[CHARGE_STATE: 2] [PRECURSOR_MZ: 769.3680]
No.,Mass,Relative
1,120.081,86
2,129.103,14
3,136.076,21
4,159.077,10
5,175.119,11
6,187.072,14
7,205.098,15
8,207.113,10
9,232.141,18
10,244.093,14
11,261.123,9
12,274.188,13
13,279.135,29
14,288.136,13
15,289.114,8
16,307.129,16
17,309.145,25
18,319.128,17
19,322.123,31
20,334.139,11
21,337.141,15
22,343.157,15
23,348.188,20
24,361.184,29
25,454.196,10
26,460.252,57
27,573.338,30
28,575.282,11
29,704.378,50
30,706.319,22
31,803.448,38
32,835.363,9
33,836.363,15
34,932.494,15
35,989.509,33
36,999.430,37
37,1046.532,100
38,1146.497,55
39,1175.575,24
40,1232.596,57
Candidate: ASFGEGGEVMLVE(cam)R [moderate]
Ions assigned:
m/z 1046.532: y9
m/z 120.081: immonium F
m/z 1232.596: y11
m/z 460.252: y3
m/z 704.378: y5
m/z 803.448: y6
m/z 989.509: y8
m/z 573.338: y4
m/z 361.184: y2
m/z 1175.575: y10
m/z 932.494: y7
m/z 205.098: internal FG
m/z 187.072: internal GE
m/z 244.093: internal GEG
m/z 288.136: b3-18
m/z 334.139: internal FGE
m/z 175.119: y1
m/z 159.077: b2

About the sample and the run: Taxonomy: Sordaria macrospora. Sample conditions: material: mycelium; medium: Sordaria Westergaard's medium with 50 nM biotin and 40 mg/L arginine; time: 4 days growth; treatment: biotin boost 10 µM, 30 min; extract: biotin affinity purification (Strep-Tactin). The peptides result from digestion with trypsin. Measurements were performed with Q Exactive HF as the instrument. These are deconvoluted peaks, so an ion of higher charge, the precursor included, can appear at its 1+ m/z.